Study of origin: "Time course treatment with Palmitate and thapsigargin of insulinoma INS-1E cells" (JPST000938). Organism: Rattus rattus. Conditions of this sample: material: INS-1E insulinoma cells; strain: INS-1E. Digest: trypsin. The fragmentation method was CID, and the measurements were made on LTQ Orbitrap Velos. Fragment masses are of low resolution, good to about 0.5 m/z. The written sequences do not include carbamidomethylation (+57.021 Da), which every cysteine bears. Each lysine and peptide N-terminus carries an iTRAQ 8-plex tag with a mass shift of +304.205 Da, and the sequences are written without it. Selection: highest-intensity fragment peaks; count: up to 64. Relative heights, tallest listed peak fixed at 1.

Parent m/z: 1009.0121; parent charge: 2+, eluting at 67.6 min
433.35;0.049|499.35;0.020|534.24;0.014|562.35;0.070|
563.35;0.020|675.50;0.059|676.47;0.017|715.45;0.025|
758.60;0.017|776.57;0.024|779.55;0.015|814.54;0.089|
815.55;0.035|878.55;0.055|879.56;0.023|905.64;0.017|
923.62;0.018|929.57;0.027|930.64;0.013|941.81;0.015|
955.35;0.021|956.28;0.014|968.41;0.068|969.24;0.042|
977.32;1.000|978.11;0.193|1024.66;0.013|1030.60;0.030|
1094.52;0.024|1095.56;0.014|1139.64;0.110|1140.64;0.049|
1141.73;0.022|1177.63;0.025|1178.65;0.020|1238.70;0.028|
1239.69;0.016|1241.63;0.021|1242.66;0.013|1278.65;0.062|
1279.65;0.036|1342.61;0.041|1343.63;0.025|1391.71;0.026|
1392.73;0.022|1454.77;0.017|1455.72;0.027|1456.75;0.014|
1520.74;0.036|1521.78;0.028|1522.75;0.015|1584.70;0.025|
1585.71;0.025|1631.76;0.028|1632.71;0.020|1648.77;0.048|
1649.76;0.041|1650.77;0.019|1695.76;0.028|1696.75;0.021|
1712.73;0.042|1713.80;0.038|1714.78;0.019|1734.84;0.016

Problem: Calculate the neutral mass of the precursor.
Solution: 2016.010 Da, found by subtracting 1.00728 from the m/z and multiplying the difference by 2.

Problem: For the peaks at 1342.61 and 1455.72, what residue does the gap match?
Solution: Peak-to-peak difference 113.11; matches leucine or isoleucine (L/I), residue mass 113.08.

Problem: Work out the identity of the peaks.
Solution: 878.55 [y7] | 1094.52 [y9] | 1241.63 [y10] | 1342.61 [y11] | 1455.72 [y12] | 1584.70 [y13] | 433.35 [b1] | 562.35 [b2] | 675.50 [b3] | 776.57 [b4] | 1139.64 [b7] | 1238.70 [b8] | 1454.77 [b10] | 676.47 [b3+i] | 879.56 [y7+i] | 1095.56 [y9+i] | 1140.64 [b7+i] | 1239.69 [b8+i] | 1242.66 [y10+i] | 1343.63 [y11+i] | 1456.75 [y12+i] | 1585.71 [y13+i]

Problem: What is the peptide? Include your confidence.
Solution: QEITFTDVSEQLM[+15.9949]R, probability 99%

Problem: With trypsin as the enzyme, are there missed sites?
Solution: No missed sites.

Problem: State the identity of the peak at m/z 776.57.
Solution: m/z 776.57 = b4; the first 4 residues (QEIT), charge 1+.